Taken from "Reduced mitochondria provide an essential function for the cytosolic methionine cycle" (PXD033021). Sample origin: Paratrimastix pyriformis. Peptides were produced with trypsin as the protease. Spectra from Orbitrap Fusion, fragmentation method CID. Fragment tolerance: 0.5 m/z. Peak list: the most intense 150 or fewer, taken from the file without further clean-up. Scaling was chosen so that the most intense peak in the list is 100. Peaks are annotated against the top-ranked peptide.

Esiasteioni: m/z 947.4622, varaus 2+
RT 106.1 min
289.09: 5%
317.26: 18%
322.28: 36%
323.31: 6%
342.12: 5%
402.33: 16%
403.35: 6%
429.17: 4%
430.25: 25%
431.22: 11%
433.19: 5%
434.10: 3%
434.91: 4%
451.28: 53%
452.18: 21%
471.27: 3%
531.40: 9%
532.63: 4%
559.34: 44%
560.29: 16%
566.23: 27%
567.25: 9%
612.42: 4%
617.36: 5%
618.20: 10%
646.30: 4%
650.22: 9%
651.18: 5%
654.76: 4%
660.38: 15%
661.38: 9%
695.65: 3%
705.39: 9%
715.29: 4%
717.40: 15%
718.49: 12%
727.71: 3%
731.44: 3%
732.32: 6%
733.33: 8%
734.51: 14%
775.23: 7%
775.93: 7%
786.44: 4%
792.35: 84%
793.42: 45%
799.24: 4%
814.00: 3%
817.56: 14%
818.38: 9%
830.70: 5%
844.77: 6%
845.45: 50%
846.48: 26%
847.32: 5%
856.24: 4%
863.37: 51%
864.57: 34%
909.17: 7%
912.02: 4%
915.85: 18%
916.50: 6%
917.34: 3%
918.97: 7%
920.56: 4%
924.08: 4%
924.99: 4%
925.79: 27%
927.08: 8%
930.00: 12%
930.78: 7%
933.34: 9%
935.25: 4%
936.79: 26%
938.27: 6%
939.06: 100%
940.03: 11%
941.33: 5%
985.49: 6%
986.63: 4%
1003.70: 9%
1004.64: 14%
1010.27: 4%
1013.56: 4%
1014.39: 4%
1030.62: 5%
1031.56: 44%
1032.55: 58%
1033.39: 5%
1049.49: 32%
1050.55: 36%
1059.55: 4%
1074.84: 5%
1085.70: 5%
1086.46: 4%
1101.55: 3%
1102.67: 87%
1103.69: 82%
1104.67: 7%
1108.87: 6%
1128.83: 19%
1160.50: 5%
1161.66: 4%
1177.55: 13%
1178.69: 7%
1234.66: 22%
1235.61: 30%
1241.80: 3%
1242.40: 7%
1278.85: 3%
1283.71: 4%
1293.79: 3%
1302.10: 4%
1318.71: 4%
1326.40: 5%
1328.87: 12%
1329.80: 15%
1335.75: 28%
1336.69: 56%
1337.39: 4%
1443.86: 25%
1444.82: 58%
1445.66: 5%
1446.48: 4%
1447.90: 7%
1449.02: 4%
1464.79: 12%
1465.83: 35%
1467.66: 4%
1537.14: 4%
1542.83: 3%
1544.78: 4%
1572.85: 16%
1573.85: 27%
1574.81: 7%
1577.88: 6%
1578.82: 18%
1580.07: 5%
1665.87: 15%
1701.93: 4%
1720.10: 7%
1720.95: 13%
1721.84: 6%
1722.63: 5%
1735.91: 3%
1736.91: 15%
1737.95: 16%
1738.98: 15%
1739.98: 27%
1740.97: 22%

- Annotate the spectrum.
  y2 +FR: 322.28
y3 +E: 451.28
y4 +D: 566.23
y6 +PE: 792.35
y7 +A: 863.37
y8 +W: 1049.49
y9 +Q: 1177.55
y10 +G: 1234.66
y11 +T: 1335.75
y12 +E: 1464.79
b1 +(+229.16)-S: 317.26
b2 +I: 430.25
b3 +E: 559.34
b4 +T: 660.38
b5 +G: 717.40
b6 +Q: 845.45
b7 +W: 1031.56
b8 +A: 1102.67
b11 +PED: 1443.86
b12 +E: 1572.85
y3-18: 433.19
y9-17: 1160.50
b7-18: 1013.56
a2: 402.33
a3: 531.40
a6: 817.56
a12: 1544.78
y3 isotope: 452.18
b3 isotope: 560.29
y4 isotope: 567.25
y6 isotope: 793.42
b6 isotope: 846.48
y9-17 isotope: 1161.66
y9 isotope: 1178.69

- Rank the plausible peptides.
  (+229.16)-SIETGQWAPEDEFR (99%)

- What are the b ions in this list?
  b1, b2, b3, b4, b5, b6, b7, b8, b11 and b12.

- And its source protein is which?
  protein-serine/threonine phosphatase (PAPYR_7188, A0ABQ8UDQ0), residues 743 to 756.

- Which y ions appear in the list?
  y2, y3, y4, y6, y7, y8, y9, y10, y11 and y12.

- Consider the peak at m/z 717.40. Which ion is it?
  It is b5 at m/z 717.40: the first 5 residues (SIETG), charge 1+.